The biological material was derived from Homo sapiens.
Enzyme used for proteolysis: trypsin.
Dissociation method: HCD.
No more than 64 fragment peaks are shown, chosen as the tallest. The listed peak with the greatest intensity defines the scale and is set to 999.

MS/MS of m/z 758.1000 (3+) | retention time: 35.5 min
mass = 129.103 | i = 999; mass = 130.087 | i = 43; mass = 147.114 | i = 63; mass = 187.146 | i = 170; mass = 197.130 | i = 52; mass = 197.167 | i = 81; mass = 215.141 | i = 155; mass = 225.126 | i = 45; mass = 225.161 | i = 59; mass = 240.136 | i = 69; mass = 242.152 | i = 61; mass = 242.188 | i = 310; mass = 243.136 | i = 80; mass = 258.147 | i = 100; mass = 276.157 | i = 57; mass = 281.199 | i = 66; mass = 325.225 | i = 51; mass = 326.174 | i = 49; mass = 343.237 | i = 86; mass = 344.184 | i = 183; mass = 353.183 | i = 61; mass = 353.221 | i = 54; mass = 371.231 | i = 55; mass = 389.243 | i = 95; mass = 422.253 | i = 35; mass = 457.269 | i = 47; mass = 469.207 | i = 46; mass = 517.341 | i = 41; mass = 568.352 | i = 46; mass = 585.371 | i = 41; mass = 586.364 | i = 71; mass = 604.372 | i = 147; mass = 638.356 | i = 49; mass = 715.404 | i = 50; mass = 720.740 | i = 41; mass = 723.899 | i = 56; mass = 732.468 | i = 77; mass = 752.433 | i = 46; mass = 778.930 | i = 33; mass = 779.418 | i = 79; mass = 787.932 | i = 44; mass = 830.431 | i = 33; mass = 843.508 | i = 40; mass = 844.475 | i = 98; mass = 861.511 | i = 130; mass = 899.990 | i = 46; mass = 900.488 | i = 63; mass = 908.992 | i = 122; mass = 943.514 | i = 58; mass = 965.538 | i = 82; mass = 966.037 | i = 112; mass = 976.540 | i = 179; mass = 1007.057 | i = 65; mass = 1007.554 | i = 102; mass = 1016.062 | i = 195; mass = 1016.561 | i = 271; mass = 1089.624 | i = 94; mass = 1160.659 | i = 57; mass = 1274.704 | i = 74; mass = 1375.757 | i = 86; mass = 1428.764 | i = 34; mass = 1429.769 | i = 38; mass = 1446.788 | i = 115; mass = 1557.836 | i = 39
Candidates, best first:
1. LKTIEIQATNALDEKSKLEK	99%
Mods: none
Formula: C99H174N26O34
Error: +4.2 ppm
Backbone bonds with an ion: 18 of 19
Organism: Homo sapiens
Residues the ladder does not order: L1-K2
Fragment assignments: y1-H2O 129.103, y1-NH3 130.087, y1 147.114, internal TI-CO 187.146, internal TI-H2O 197.130, internal TI 215.141, internal IE-H2O 225.126, b2-NH3 225.161, internal IQ 242.152, b2 242.188, internal IE 243.136, y2-H2O 258.147, y2 276.157, b3-H2O 325.225, internal TIE-H2O 326.174, b3 343.237, internal TIE 344.184, y3-H2O 371.231, y3 389.243, y7-H2O++ 422.253, internal TIEI 457.269, y4 517.341, b5 585.371, y5-H2O 586.364, y5 604.372, y13++ 723.899, y6 732.468, parent-NH3+++ 752.433, y14-H2O++ 778.930, y14-NH3++ 779.418, y14++ 787.932, y7-H2O 843.508, y15++ 844.475, y7 861.511, y16-H2O++ 899.990, y16-NH3++ 900.488, y16++ 908.992, y17++ 965.538, y17++ isotope 966.037, y8 976.540, y18-H2O++ 1007.057, y18-NH3++ 1007.554, y18++ 1016.062, y18++ isotope 1016.561, y9 1089.624, y10 1160.659, y11 1274.704, y12 1375.757, y13-NH3 1429.769, y13 1446.788, y14-NH3 1557.836